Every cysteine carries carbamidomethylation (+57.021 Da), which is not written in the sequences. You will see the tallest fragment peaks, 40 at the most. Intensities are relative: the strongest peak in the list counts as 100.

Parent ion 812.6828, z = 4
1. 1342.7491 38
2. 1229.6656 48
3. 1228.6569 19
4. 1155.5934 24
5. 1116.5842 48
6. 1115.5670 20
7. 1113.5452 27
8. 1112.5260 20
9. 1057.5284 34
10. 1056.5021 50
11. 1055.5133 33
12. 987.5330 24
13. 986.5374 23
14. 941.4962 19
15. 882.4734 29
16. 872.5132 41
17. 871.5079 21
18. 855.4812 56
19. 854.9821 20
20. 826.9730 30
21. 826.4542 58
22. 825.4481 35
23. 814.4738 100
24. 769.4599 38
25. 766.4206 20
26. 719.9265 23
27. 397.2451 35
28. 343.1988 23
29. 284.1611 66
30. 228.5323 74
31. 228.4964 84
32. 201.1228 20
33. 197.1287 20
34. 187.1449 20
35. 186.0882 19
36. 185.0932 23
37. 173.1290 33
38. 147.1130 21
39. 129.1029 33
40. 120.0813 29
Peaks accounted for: no assignments
Possible sequences: unknown
Neutral mass: 3246.702 Da

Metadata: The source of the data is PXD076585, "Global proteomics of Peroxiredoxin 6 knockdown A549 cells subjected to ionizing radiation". The sample comes from Homo sapiens. Sample details: strain: A549; material: cells. Proteolysis was carried out with trypsin. Instrument and fragmentation method: Orbitrap Exploris 480, HCD.